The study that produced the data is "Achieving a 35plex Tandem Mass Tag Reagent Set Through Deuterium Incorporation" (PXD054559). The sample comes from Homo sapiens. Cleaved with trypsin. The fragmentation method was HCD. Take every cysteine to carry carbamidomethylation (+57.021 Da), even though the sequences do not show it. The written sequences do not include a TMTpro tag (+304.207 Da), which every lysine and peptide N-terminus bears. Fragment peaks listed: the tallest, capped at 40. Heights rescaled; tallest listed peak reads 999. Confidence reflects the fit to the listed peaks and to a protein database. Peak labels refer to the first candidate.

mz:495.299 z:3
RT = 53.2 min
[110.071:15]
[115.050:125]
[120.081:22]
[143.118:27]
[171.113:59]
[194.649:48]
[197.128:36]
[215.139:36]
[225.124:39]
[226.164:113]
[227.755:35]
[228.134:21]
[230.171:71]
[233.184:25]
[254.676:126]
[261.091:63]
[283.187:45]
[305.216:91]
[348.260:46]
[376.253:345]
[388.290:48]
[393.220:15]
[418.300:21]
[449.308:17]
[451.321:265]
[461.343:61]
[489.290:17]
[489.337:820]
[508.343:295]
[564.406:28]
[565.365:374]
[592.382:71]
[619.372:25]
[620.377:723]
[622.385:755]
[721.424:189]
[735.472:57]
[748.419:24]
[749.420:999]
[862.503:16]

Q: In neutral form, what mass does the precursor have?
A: 1482.875 Da, which is the difference m/z − 1.00728 multiplied by 3.

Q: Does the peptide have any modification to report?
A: No, none to report.

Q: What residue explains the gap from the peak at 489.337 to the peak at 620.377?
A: Here the gap is 131.040, a match for methionine (M) with its residue mass of 131.040.

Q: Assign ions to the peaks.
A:
  115.050 int. GG
  143.118 int. LG-CO
  171.113 int. LG
  226.164 y1++
  228.134 int. LGG
  254.676 y2++
  261.091 int. ME
  283.187 y3++
  305.216 cleaved tag
  348.260 a1+
  376.253 b1+
  451.321 y1+
  461.343 a2+
  489.337 b2+
  508.343 y2+
  565.365 y3+
  592.382 a3+
  620.377 b3+
  622.385 y4+
  721.424 a4+
  735.472 y5+
  749.420 b4+
  862.503 b5+

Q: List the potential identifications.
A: ALMELGGGK [near certain]

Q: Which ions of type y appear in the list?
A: y1, y2, y3, y4 and y5.